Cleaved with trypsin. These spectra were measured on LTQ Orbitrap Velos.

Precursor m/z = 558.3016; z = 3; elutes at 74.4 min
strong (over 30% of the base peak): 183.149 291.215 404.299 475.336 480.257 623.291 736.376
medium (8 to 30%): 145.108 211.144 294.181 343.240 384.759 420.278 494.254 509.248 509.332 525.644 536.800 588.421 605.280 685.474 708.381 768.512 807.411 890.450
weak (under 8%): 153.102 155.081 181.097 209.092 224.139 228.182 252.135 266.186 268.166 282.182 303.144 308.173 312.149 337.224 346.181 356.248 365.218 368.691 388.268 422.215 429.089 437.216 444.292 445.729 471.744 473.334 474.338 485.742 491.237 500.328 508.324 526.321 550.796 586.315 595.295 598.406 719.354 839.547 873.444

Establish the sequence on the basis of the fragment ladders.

Charge 3+ and m/z 558.3016 put the neutral mass of the precursor at 1671.883 Da.

y ions in order from the C-terminus, measured from water plus a proton (19.018):
y1 291.215: +272.197 = K(+144.10)
y2 404.299: +113.084 = L/I
y3 475.336: +71.037 = A
y4 588.421: +113.085 = L/I
y5 685.474: +97.053 = P
Subtracting the last y ion from MH+: 987.42 = a gap, not read here

b ions, from the N-terminus, starting at a proton (1.007):
b1 308.173: +307.166 = Y with the terminal +144.10
b2 422.215: +114.042 = N
b3 509.248: +87.033 = S
b4 623.291: +114.043 = N
b5 736.376: +113.085 = L/I
b6 807.411: +71.035 = A

From b 807.411, y 685.474 and the neutral mass: 181.01 = T(+79.97)

The spectrum is assigned to (+144.10)-YNSNLAT(+79.97)PIAIK(+144.10), calculated mass 1671.884 Da. The steps do not tell L from I, so the letters chosen there are not shown by the ladders.

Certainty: confident, 99%
Assigned peaks: tag ion (145.108), internal PI-28 (183.149), internal PI (211.144), internal PIA (282.182), y1 (291.215), b1 (308.173), y5^2+ (343.240), y6-98^2+ (384.759), y2 (404.299), y7-98^2+ (420.278), b2 (422.215), y3 (475.336), b3-18 (491.237), b3 (509.248), parent-98^3+ (525.644), y4 (588.421), a4 (595.295), b4-18 (605.280), b4 (623.291), y5 (685.474), a5 (708.381), b5-17 (719.354), b5 (736.376), y6-98 (768.512), b6 (807.411), y7-98 (839.547), b7-98 (890.450)